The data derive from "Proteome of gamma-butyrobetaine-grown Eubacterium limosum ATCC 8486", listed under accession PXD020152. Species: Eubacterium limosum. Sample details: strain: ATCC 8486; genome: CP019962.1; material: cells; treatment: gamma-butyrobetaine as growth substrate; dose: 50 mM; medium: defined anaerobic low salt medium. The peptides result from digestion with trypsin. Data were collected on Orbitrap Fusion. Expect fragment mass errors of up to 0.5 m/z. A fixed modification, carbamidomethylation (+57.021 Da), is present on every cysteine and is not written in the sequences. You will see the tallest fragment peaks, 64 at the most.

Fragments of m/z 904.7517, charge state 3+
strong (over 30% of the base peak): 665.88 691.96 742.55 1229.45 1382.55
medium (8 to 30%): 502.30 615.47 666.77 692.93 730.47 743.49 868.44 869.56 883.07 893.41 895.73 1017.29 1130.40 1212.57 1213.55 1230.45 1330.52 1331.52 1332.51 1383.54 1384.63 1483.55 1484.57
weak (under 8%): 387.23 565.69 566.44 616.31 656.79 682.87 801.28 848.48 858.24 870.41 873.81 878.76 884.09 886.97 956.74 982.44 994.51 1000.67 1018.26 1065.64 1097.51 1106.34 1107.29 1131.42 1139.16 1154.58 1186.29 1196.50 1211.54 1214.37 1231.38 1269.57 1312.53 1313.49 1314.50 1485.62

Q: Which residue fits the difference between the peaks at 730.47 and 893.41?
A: The residue mass of tyrosine (Y) is 163.06, which matches the gap of 162.94.

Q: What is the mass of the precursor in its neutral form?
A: Neutral mass: 2711.233 Da; formula: (m/z − 1.00728) × 3.

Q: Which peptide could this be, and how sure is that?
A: CYSLNYTDLVTPMCTYDLDVLR [secure]

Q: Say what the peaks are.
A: 387.23: y3, 502.30: y4, 730.47: y6, 893.41: y7, 994.51: y8, 1382.55: y11, 691.96: y11²⁺, 1483.55: y12, 742.55: y12²⁺, 848.48: y14²⁺, 801.28: b6, 1017.29: b8, 1130.40: b9, 1229.45: b10, 1330.52: b11, 665.88: b11²⁺, 1269.57: b21²⁺, 682.87: y11-H2O²⁺, 1211.54: b10-H2O, 1312.53: b11-H2O, 1313.49: b11-NH3, 656.79: b11-H2O²⁺, 615.47: y5 or b10²⁺, 1018.26: b8 M+1, 1131.42: b9 M+1, 1230.45: b10 M+1, 1314.50: b11-NH3 M+1, 1331.52: b11 M+1, 1383.54: y11 M+1, 1484.57: y12 M+1

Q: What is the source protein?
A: Corrinoid activation enzyme RamQ (ramQ, P0DX10), residues 98 to 119 (other genes whose proteins hold it: 2).

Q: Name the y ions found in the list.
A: y3, y4, y6, y7, y8, y11, y12 and y14.

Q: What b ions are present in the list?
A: b6, b8, b9, b10, b11 and b21.